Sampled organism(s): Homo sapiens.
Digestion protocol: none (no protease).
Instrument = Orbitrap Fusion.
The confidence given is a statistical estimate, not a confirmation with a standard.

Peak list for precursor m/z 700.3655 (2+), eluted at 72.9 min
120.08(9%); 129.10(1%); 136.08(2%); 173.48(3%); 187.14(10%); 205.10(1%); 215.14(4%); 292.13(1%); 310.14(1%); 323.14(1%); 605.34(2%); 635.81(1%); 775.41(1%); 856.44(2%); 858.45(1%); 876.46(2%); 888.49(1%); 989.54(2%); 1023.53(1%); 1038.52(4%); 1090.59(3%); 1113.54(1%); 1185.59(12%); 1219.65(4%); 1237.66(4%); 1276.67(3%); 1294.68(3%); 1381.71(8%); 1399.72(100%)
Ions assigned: imm F (120.08); a2 (187.14); b2 (215.14); y3-H2O (292.13); y3 (310.14); b7 (775.41); b8 (888.49); b9 (989.54); y10 (1038.52); b10 (1090.59); y11 (1185.59); b11-H2O (1219.65); b11 (1237.66); b12-H2O (1276.67); b12 (1294.68); prec (1399.72)
Top hit: TLFGNNKLTTFGS (prob. 99%)
Formula: C63H98N16O20 | Precursor error: +1.5 ppm | Bonds covered: 8 of 12 | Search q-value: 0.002 | Protein's organism: Homo sapiens